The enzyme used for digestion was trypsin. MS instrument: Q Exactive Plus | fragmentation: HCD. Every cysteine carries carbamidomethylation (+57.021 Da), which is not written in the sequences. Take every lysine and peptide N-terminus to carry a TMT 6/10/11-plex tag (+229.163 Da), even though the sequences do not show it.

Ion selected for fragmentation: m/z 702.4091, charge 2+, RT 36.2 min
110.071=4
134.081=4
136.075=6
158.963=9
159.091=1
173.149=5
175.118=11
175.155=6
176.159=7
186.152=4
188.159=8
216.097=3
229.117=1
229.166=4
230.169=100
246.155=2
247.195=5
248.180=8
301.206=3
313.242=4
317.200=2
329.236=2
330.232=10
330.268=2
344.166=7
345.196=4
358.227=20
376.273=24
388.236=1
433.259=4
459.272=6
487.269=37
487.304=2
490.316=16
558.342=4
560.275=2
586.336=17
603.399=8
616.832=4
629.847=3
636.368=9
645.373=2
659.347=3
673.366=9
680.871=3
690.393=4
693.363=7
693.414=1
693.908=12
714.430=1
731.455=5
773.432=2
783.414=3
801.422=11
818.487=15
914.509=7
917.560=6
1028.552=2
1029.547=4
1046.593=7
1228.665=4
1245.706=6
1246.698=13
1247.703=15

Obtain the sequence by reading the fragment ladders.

The precursor ion at m/z 702.4091 carries charge 2+, so its neutral mass is 1402.804 Da.

We read the y series from the C-terminus, starting from water plus a proton (19.018):
y1 376.273: +357.255 = K(+229.16)
y2 490.316: +114.043 = N
y3 603.399: +113.083 = L/I
y4 731.455: +128.056 = Q
y5 818.487: +87.032 = S
y6 917.560: +99.073 = V
y7 1046.593: +129.033 = E
Gap between the last y ion and the whole peptide (MH+): 357.22 = Q with the terminal +229.16

Stepping through the b ions from the N-terminus, beginning from a proton (1.007):
b1 358.227: +357.220 = Q with the terminal +229.16
b2 487.269: +129.042 = E
b3 586.336: +99.067 = V
b4 673.366: +87.030 = S
b5 801.422: +128.056 = Q
b6 914.509: +113.087 = L/I
b7 1028.552: +114.043 = N
Mass difference, last b ion to MH+ minus H2O: 357.25 = K(+229.16)

Match = QEVSQLNK, mass (calc.) = 1402.819 Da. The steps do not tell L from I, so the letters chosen there are not shown by the ladders.

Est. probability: 90%
Matched peaks: 216.097 [int SQ] | 229.117 [int EV] | 230.169 [whole tag] | 330.232 [a1] | 358.227 [b1] | 376.273 [y1] | 459.272 [a2] | 487.269 [b2] | 490.316 [y2] | 558.342 [a3] | 586.336 [b3] | 603.399 [y3] | 645.373 [a4] | 673.366 [b4] | 714.430 [y4-NH3] | 731.455 [y4] | 773.432 [a5] | 783.414 [b5-H2O] | 801.422 [b5] | 818.487 [y5] | 914.509 [b6] | 917.560 [y6] | 1028.552 [b7] | 1046.593 [y7]